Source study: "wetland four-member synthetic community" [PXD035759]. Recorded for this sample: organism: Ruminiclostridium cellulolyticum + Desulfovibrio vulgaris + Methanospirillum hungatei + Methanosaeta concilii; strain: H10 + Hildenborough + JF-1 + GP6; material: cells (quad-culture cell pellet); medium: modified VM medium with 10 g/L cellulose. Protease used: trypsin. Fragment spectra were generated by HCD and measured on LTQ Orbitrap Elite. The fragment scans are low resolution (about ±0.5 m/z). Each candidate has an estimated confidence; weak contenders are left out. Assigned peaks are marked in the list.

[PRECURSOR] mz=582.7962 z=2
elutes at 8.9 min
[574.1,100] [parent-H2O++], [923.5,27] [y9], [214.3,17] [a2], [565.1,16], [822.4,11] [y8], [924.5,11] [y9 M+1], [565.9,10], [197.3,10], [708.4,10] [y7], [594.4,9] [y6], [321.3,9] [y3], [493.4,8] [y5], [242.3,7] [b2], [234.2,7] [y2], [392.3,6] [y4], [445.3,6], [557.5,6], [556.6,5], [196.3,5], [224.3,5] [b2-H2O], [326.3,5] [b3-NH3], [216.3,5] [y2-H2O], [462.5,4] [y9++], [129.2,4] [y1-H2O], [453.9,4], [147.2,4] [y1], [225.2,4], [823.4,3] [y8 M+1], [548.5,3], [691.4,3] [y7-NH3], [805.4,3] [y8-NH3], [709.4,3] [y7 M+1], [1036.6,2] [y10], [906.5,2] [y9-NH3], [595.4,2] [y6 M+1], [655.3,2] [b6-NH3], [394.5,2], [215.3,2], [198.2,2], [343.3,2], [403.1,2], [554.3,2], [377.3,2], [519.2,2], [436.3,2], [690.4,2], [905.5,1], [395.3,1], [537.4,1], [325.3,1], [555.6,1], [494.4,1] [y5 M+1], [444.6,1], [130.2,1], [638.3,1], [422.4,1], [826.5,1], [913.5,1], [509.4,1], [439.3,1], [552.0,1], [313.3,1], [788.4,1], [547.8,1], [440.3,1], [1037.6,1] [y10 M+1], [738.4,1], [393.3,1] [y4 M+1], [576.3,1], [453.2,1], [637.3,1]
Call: QLTNNTTASSK
Certainty: very high
PTMs: none; Share of listed intensity explained: 70%; Bonds covered: 10 of 10; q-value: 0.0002; Precursor neutral mass: 1163.578 Da